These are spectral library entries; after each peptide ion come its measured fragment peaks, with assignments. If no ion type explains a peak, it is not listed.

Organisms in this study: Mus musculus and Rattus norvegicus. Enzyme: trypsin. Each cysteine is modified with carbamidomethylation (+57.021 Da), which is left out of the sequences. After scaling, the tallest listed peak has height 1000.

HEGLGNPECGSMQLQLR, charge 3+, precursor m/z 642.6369
- (101.071,44) Imm-Q
- (104.053,55) Imm-M
- (110.071,123) Imm-H
- (133.043,134) Imm-C(cam)
- (175.120,195) y1
- (199.107,136) int PE-28
- (227.102,185) int PE
- (267.108,139) b2
- (288.203,160) y2
- (409.173,74) b8-17^2
- (416.262,184) y3
- (437.213,100) b4
- (494.233,116) b5
- (529.346,172) y4
- (591.253,91) b6-17
- (608.278,1000) b6
- (650.810,64) y11-18^2
- (657.408,203) y5
- (788.445,207) y6
- (834.372,151) b8
- (875.469,141) y7
- (932.496,457) y8
- (1092.527,501) y9
Assignment confidence: 99%

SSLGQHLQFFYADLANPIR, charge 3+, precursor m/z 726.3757
- (101.071,62) Imm-Q
- (110.071,102) Imm-H
- (120.081,1000) Imm-F
- (136.076,707) Imm-Y
- (147.076,73) a2
- (158.092,46) y1-17
- (173.128,116) int SL-28
- (175.072,78) b2
- (175.119,241) y1
- (201.123,107) int SL
- (207.113,92) int YA-28
- (235.108,83) int YA
- (267.150,100) int FF-28
- (270.147,73) b3-18
- (283.144,118) int FY-28
- (295.144,59) int FF
- (311.139,59) int FY
- (350.134,187) int YAD
- (368.231,203) y3-17
- (385.255,301) y3
- (436.230,56) int LGQH
- (482.267,99) y4-17
- (499.298,345) y4
- (499.755,56) b9^2
- (564.287,94) b10-18^2
- (570.335,708) y5
- (610.295,60) b6
- (683.420,445) y6
- (723.377,124) b7
- (798.445,658) y7
- (851.433,251) b8
- (869.484,652) y8
- (970.510,71) a9
- (998.501,294) b9
- (1015.517,48) y9-17
- (1032.547,470) y9
- (1117.584,61) a10
- (1145.568,199) b10
- (1179.615,51) y10
Assignment confidence: 99%

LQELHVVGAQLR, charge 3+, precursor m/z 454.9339
- (101.071,38) Imm-Q
- (110.072,456) Imm-H
- (158.092,68) y1-17
- (175.119,237) y1
- (209.140,74) int HV-28
- (223.156,67) int LH-28
- (225.124,90) b2-17
- (237.134,148) int HV
- (240.097,41) int QE-18
- (242.150,110) b2
- (251.150,69) int LH
- (258.108,49) int QE
- (288.205,44) y2
- (311.169,54) b5^2
- (362.181,87) int ELH-18
- (371.193,61) b3
- (380.193,218) int ELH
- (440.262,207) y8^2
- (479.261,60) int ELHV
- (496.803,45) y9^2
- (544.320,687) y5
- (552.313,49) y10-18^2
- (561.324,76) y10^2
- (616.347,183) y11-18^2
- (616.844,249) y11-17^2
- (621.334,63) b5
- (643.388,1000) y6
- (742.458,575) y7
- (879.515,214) y8
- (992.596,51) y9
Assignment confidence: 99%